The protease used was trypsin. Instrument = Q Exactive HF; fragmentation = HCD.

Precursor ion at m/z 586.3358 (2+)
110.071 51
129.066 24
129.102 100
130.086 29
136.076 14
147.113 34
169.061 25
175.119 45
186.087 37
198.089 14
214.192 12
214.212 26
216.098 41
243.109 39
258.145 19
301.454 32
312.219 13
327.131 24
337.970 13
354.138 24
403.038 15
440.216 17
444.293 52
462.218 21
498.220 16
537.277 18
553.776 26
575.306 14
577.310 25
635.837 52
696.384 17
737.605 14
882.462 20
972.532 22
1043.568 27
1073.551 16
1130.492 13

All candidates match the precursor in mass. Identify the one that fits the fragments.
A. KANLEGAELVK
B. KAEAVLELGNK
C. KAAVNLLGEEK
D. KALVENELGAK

The answer is C, KAAVNLLGEEK.

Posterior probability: 99%
Peaks accounted for: 129.102 y1-H2O, 147.113 y1, 130.086 y1-NH3, 1043.568 y10, 972.532 y9, 462.218 y4, 258.145 y2-H2O, 575.306 y5